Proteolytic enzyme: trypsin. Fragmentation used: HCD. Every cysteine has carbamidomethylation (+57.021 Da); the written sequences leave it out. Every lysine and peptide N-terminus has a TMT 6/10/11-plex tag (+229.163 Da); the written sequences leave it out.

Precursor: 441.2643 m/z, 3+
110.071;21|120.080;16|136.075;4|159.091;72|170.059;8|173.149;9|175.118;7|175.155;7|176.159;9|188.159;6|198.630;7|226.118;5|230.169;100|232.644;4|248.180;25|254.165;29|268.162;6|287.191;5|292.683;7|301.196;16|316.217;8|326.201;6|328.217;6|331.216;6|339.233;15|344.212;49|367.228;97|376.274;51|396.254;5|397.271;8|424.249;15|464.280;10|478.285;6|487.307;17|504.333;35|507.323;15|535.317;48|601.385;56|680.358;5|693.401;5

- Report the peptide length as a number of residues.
  Its length is 7 residues.

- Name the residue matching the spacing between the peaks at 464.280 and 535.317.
  Taking the difference yields 71.037, in agreement with alanine (A), residue mass 71.037.

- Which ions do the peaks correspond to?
  376.274 y1, 504.333 y2, 601.385 y3, 301.196 y3^2, 478.285 y6^2, 367.228 b1, 464.280 b2, 232.644 b2^2, 535.317 b3, 268.162 b3^2, 487.307 y2-NH3, 292.683 y3-NH3^2, 339.233 a1, 507.323 a3, 226.118 int PQ, 110.071 immonium H, 159.091 immonium W, 230.169 whole tag

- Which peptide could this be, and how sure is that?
  HPAWPQK
ID confidence: 0.99
Competing matches: none close

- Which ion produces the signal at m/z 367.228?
  The peak at m/z 367.228 belongs to b1, i.e. the first residue (H), charge 1+.